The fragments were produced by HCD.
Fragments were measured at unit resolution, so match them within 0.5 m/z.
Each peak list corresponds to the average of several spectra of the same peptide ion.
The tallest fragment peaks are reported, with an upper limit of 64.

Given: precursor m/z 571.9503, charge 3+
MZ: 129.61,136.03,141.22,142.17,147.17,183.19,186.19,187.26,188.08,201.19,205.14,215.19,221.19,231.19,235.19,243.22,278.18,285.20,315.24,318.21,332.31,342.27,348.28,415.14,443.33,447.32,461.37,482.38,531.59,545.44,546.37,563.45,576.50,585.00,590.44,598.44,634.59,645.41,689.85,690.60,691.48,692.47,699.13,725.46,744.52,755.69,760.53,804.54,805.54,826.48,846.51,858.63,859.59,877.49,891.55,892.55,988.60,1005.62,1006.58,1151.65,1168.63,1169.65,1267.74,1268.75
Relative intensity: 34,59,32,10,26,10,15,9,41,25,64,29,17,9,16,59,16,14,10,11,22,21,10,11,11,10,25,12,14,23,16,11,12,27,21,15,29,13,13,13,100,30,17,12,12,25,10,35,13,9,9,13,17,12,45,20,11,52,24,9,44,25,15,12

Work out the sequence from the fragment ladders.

From precursor m/z 571.9503 and charge 3+, the neutral mass comes to 1712.829 Da.

The y series is read from the C-terminus and starts from water plus a proton (19.018):
y1 147.17: +128.15 = K/Q
y3 332.31: +185.14 = a gap, perhaps A + N, or G + K/Q
y4 461.37: +129.06 = E
y5 590.44: +129.07 = E
y6 691.48: +101.04 = T
y7 804.54: +113.06 = L/I
y8 891.55: +87.01 = S
y9 1005.62: +114.07 = N
y10 1168.63: +163.01 = Y
y11 1267.74: +99.11 = V
Taking the last y ion from MH+ leaves 446.10 = a stretch of undetermined residues

In the b series, reading runs from the N-terminus and begins at a proton (1.007):
b2 205.14: +204.13 = a gap, perhaps C + T, or F + G, or G + M(+15.99)
b3 318.21: +113.07 = L/I
b4 447.32: +129.11 = E

From these steps alone: <204.13>LEVYNSLTEE<185.14>(K/Q). L is written for L/I.

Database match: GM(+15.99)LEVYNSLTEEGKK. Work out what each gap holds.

The gap of 204.13 is GM(+15.99), calculated 204.057.
The gap of 185.14 is GK, calculated 185.116.
The whole peptide comes to 1712.829 Da, against 1712.829 measured.

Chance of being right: 99%
Annotated peaks:
136.03 → Y immonium
147.17 → y(1)
205.14 → b(2)
231.19 → y(4)++
315.24 → y(3)-NH3
318.21 → b(3)
332.31 → y(3)
443.33 → y(4)-H2O
447.32 → b(4)
461.37 → y(4)
585.00 → y(10)++
590.44 → y(5)
634.59 → y(11)++
691.48 → y(6)
692.47 → y(6) 13C
699.13 → y(12)++
755.69 → y(13)++
804.54 → y(7)
805.54 → y(7) 13C
891.55 → y(8)
892.55 → y(8) 13C
988.60 → y(9)-NH3
1005.62 → y(9)
1006.58 → y(9) 13C
1151.65 → y(10)-NH3
1168.63 → y(10)
1169.65 → y(10) 13C
1267.74 → y(11)
1268.75 → y(11) 13C